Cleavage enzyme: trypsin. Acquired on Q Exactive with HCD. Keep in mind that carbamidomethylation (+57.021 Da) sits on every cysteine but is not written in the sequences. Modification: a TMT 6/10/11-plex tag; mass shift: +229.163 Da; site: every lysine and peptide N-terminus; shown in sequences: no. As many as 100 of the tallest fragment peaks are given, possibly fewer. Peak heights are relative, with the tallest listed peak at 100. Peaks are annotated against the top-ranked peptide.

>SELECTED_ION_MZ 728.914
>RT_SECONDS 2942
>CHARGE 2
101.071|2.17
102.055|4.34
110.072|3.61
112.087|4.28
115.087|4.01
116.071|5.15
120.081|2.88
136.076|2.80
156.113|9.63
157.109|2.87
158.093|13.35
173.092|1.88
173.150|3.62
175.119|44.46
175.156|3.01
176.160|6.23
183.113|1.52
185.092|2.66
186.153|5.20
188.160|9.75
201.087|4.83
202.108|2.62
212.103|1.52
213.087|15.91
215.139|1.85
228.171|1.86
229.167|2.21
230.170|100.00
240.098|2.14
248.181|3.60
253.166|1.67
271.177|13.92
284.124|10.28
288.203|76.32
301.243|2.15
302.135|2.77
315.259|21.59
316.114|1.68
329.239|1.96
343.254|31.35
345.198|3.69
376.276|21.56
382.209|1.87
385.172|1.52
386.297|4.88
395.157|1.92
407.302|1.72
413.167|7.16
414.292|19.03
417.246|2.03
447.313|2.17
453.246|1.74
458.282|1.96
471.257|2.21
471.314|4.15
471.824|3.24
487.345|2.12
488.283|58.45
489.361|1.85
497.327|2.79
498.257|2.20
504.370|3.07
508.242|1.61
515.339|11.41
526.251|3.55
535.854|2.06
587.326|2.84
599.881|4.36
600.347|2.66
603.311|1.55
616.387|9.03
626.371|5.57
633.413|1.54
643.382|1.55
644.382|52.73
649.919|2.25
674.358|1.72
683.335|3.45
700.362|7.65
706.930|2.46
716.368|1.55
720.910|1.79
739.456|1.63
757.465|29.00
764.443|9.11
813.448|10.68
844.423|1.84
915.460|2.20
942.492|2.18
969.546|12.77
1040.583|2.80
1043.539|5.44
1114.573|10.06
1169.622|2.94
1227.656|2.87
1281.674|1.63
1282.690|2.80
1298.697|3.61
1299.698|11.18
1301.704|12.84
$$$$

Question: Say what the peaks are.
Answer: 102.055: imm. E; 112.087: imm. R-NH3; 157.109: y1-H2O; 158.093: y1-NH3; 173.092: internal-AT; 175.119: y1; 185.092: internal-PD-CO; 201.087: internal-AE; 213.087: internal-PD; 230.170: whole tag; 271.177: y2-NH3; 284.124: internal-PDA; 288.203: y2; 302.135: internal-ATE; 315.259: a1; 316.114: internal-DAE; 343.254: b1; 386.297: a2; 413.167: internal-PDAE; 414.292: b2; 417.246: y3; 471.257: y4-NH3; 487.345: a3; 488.283: y4; 497.327: b3-H2O; 515.339: b3; 526.251: internal-PDAEL; 603.311: y5; 616.387: a4; 626.371: b4-H2O; 644.382: b4; 683.335: y6-NH3; 700.362: y6; 739.456: b5-H2O; 757.465: b5; 813.448: y7; 942.492: y8; 969.546: b7; 1040.583: b8; 1043.539: y9; 1114.573: y10; 1169.622: b9

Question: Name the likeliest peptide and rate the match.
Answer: LATELPDAELR - near certain

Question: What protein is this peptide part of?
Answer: Cullin-5 (Cul5, Q9D5V5), residues 621 to 631.